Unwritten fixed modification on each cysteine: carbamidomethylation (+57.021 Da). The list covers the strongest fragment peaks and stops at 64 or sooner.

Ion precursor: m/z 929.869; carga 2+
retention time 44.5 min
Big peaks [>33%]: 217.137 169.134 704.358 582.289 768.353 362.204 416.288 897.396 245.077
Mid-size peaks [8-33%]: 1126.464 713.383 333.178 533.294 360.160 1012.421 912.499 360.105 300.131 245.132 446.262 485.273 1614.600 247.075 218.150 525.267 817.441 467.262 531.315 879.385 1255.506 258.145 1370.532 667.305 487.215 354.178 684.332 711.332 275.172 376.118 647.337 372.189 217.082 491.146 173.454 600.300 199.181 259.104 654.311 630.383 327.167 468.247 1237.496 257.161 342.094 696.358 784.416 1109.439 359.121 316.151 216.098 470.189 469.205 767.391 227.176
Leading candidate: IMDEDENDEGEGYSQK
Match confidence: 0.99
PTMs: none
Elemental formula: C74H111N19O35S
Calculated monoisotopic mass: 1857.7211 Da
Share of listed intensity explained: 52%
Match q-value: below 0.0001
Organism: Fusobacterium nucleatum
Neutral mass: 1857.723 Da
Fragment annotation: a2 217.137, y5 582.289, y7 768.353, y3 362.204, y8 897.396, internal-DE 245.077, y10 1126.464, b3 360.160, y9 1012.421, internal-DED 360.105, b2 245.132, y14 1614.600, internal-MD 247.075, y4 525.267, y8-H2O 879.385, y11 1255.506, y2-NH3 258.145, y12 1370.532, y6 711.332, y2 275.172, internal-MDE 376.118, internal-DE-CO 217.082, internal-MDED 491.146, y11-H2O 1237.496, y2-H2O 257.161, internal-DED-H2O 342.094, y10-NH3 1109.439, internal-DEN 359.121, internal-SQ 216.098

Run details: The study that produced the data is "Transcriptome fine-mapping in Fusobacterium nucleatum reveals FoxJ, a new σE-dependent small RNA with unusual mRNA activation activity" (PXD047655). The analysed material came from Fusobacterium nucleatum subsp. nucleatum ATCC 23726. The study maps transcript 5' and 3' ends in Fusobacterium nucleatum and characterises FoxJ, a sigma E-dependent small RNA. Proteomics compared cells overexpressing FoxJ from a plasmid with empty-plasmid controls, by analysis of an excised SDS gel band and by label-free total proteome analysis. Sample conditions: strain: ATCC 23726; material: cells; genome: NZ_CP028109.1. Digestion protease: trypsin. Instrument: Orbitrap Fusion (fragmentation by HCD).